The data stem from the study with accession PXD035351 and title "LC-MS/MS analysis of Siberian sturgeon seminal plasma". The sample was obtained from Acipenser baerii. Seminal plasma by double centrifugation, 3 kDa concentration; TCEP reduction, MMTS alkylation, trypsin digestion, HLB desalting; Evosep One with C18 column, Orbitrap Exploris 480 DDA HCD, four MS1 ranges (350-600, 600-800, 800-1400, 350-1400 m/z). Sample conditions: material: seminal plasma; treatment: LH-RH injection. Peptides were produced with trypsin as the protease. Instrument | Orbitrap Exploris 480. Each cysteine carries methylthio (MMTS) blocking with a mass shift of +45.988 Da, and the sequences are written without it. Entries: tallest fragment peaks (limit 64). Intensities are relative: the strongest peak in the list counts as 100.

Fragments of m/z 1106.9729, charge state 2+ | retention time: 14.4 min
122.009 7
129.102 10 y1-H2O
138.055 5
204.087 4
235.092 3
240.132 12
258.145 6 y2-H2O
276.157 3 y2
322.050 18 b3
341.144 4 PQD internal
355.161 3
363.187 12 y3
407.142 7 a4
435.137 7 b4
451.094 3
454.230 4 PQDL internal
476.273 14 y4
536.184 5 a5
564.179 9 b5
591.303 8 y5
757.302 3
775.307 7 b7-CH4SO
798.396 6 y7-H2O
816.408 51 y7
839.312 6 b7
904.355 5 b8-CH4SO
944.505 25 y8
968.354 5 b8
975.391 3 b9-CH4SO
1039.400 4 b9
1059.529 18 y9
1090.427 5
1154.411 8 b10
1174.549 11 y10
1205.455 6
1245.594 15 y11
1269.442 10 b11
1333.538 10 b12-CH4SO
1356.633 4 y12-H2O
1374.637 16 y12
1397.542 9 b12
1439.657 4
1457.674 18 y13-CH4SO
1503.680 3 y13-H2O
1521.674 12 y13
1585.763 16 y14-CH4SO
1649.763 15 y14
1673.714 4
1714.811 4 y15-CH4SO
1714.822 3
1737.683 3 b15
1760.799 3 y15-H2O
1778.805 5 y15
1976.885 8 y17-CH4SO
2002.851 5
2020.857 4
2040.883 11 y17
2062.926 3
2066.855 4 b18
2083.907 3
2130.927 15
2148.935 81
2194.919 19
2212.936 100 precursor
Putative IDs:
#1 GDCIEKM[+15.9949]EADDKPQDLSEK	99%
Modified residues: oxidation on M7
Elemental formula: C88H145N23O37S3
Monoisotopic mass: 2211.9334 Da
Precursor mass error: -1.0 ppm
Explained intensity: 73%
Backbone bonds with an ion: 16 of 18
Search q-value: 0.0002
Neutral mass: 2211.931 Da
Residues whose order the peaks leave open: G1-D2, P13-Q14